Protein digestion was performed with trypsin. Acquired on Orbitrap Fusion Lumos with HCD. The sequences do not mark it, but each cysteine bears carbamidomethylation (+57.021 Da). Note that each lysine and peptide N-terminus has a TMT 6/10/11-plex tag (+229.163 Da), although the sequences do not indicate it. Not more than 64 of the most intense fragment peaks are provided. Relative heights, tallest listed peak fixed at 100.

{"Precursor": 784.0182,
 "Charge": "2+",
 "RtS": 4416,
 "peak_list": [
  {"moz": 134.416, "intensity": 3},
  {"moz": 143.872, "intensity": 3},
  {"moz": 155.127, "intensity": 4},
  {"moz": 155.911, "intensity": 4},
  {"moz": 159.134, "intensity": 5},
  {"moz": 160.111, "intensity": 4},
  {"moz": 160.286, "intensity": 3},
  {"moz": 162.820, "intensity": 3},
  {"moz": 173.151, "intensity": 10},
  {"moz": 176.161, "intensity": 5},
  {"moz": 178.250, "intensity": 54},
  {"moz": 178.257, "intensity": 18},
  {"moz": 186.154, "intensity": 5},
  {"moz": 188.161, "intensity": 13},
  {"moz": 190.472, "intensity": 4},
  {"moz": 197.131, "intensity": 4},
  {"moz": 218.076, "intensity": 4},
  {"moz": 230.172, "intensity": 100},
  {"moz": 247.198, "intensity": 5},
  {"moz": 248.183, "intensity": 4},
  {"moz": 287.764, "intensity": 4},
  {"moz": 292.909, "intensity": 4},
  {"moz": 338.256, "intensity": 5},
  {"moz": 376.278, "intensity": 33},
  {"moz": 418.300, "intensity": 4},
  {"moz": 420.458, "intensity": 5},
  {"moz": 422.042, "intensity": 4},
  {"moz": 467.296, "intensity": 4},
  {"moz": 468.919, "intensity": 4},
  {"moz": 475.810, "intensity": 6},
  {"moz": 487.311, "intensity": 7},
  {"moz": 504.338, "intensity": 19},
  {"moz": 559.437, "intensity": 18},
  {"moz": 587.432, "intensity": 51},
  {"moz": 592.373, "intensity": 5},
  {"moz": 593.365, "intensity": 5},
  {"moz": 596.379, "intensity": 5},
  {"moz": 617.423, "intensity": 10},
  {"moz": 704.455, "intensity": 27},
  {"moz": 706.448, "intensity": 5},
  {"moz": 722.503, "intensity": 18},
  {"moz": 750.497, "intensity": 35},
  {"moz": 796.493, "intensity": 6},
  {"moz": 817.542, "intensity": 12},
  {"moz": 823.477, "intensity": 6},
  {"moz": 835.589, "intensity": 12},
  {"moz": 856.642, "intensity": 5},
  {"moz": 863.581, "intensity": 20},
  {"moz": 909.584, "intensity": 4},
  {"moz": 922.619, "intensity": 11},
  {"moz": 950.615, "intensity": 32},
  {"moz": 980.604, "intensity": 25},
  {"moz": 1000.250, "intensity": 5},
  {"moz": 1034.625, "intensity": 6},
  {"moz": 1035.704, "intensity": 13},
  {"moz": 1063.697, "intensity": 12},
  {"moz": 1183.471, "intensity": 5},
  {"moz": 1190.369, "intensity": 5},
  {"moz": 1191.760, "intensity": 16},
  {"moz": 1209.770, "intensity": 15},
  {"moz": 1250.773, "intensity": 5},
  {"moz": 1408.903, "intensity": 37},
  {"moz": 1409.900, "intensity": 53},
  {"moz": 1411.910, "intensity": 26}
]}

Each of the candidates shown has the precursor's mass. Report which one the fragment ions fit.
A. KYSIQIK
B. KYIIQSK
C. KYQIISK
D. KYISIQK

Answer: D

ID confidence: very strong
Assigned peaks:
| m/z | ion |
|---|---|
| 230.172 | whole tag |
| 376.278 | y1 |
| 467.296 | b4-NH3++ |
| 475.810 | b4++ |
| 487.311 | y2-NH3 |
| 504.338 | y2 |
| 559.437 | a1 |
| 587.432 | b1 |
| 596.379 | b6++ |
| 617.423 | y3 |
| 704.455 | y4 |
| 722.503 | a2 |
| 750.497 | b2 |
| 817.542 | y5 |
| 835.589 | a3 |
| 863.581 | b3 |
| 922.619 | a4 |
| 950.615 | b4 |
| 980.604 | y6 |
| 1035.704 | a5 |
| 1063.697 | b5 |
| 1191.760 | b6 |